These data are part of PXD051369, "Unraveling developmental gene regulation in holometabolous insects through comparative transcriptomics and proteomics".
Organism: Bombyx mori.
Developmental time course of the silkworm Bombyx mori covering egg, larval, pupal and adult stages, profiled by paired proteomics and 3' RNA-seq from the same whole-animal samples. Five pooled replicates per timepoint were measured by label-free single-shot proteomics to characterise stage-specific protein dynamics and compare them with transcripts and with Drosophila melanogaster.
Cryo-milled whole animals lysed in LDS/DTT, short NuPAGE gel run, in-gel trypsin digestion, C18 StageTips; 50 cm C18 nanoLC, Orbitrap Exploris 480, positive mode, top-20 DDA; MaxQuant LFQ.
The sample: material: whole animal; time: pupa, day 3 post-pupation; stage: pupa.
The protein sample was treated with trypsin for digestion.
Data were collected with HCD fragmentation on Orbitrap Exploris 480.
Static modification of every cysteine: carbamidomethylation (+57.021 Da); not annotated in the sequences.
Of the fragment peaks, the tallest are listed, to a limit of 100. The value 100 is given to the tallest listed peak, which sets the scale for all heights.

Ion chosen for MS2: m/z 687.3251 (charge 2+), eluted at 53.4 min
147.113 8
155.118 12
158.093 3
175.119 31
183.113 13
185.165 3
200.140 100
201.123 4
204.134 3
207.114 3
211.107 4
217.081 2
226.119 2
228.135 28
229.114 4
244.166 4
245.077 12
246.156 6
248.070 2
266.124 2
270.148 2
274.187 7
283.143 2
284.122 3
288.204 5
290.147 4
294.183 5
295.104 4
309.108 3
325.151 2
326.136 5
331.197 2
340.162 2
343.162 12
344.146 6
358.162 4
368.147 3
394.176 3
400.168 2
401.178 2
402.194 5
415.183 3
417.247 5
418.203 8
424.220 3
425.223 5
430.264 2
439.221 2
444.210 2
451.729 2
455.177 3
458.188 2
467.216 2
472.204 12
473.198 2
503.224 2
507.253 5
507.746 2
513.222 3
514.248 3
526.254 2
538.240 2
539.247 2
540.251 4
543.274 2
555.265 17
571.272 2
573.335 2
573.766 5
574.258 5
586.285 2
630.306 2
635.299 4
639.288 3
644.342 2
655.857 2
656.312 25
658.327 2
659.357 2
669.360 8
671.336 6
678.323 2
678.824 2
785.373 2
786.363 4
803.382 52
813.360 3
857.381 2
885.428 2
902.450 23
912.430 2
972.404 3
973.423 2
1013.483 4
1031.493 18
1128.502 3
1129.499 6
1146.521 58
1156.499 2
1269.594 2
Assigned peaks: y1 = 175.119 | y2 = 290.147 | y3 = 418.203 | y4 = 555.265 | y5 = 656.312 | y6 = 803.382 | y6++ = 402.194 | y7 = 902.450 | y7++ = 451.729 | y8 = 1031.493 | y9 = 1146.521 | y9++ = 573.766 | y10++ = 630.306 | b2 = 228.135 | b3 = 343.162 | b4 = 472.204 | b5 = 571.272 | y1-NH3 = 158.093 | y3-NH3 = 401.178 | y4-NH3 = 538.240 | y5-NH3 = 639.288 | y6-H2O = 785.373 | y7-NH3 = 885.428 | y8-H2O = 1013.483 | y9-H2O = 1128.502 | y9-NH3 = 1129.499 | b2-NH3 = 211.107 | b3-H2O = 325.151 | b3-NH3 = 326.136 | b4-NH3 = 455.177 | a2 = 200.140 | a4 = 444.210 | prec-H2O++ = 678.323 | int(DE-CO) = 217.081 | int(DE) = 245.077 | int(HQ) = 266.124 | int(DEV) = 344.146 | int(IDE) = 358.162 | prec-H2O++ 13C = 678.824
Candidate sequences:
- NIDEVFTHQDR 0.99
Mods: none
Molecular formula: C58H88N18O21
Monoisotopic mass: 1372.6371 Da
Order not shown by the fragments: none